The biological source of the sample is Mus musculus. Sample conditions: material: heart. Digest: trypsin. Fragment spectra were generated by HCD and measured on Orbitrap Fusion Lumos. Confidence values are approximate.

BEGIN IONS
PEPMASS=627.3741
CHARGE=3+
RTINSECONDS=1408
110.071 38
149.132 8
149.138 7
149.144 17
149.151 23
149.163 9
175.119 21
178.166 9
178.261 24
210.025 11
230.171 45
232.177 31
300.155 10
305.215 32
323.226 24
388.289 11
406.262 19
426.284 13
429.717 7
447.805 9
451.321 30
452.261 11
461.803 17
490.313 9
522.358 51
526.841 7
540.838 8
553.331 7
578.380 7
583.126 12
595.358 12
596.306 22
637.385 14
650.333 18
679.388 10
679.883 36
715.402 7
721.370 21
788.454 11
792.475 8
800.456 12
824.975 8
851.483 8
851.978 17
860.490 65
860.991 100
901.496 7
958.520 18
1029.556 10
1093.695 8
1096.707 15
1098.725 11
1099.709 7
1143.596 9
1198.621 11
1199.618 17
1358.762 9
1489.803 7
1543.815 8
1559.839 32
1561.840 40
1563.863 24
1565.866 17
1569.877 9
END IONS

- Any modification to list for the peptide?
  Yes. Mods: a TMTpro tag on the N-terminus, a TMTpro tag on K1 and a TMTpro tag on K9.

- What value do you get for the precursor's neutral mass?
  By the relation M = (m/z − 1.00728) × 3, M is 1879.100 Da.

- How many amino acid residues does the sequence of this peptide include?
  Number of residues: 9.

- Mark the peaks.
  305.22 is whole tag, 426.28 is b2++, 451.32 is y1, 461.80 is b3++, 490.31 is b4++, 522.36 is y2, 540.84 is b5++, 637.39 is y3, 679.88 is b7++, 715.40 is b8++, 800.46 is y4, 901.50 is y5, 958.52 is y6, 1029.56 is y7, 1143.60 is y8, 1358.76 is b7

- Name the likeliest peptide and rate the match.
  [+304.2071]-K[+304.2071]NAGTYDAK[+304.2071] (confident)

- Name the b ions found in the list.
  b2, b3, b4, b5, b7 and b8.